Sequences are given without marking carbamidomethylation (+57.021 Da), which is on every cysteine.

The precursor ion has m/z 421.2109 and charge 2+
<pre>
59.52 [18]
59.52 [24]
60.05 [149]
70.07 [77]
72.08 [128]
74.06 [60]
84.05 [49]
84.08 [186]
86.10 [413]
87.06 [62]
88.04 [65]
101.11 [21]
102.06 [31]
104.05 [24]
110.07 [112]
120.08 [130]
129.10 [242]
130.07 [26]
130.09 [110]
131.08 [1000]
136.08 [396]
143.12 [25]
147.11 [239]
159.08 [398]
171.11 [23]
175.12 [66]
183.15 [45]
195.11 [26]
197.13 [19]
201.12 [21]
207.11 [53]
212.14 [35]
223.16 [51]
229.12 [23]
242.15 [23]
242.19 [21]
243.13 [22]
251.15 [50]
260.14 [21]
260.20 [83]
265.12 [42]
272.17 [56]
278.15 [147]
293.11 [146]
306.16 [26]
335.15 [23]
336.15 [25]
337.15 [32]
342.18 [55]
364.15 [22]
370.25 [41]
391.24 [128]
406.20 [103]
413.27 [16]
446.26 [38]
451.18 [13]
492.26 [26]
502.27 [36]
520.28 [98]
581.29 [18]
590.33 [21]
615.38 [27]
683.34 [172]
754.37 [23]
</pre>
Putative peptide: SAYELMK
Certainty: firm
Alternative assignments: none found
Modified residues: none; Elemental formula: C37H60N8O12S; Intensity explained: 72%; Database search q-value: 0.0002; Source protein: CRAL-TRIO domain-containing protein (PSYICH_LOCUS7455, A0A9P0GCG0); Species: Psylliodes chrysocephalus; Residues the ladder does not order: S1-A2
Fragment matches: y1+ +K at 147.11; y2+ +M at 278.15; y3+ +L at 391.24; y4+ +E at 520.28; y5+ +Y at 683.34; y5++ at 342.18; b2+ +SA at 159.08; b4+ +YE at 451.18; y1-H2O+ at 129.10; y1-NH3+ at 130.09; y2-H2O+ at 260.14; y4-H2O+ at 502.27; a1+ at 60.05; a2+ at 131.08; internal-EL at 243.13; internal-YE-CO at 265.12; internal-YE at 293.11; internal-AYE at 364.15; internal-YEL at 406.20; Imm-E-H2O at 84.05; Imm-K-NH3 at 84.08; Imm-L/I at 86.10; Imm-K at 101.11; Imm-E at 102.06; Imm-M at 104.05; Imm-Y at 136.08

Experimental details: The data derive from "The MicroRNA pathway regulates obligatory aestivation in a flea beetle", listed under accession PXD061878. The sample was obtained from Psylliodes chrysocephalus. Sample details: material: whole body, adult females (pool of 4). Digest: trypsin. MS2 spectra: HCD, acquired on Q Exactive.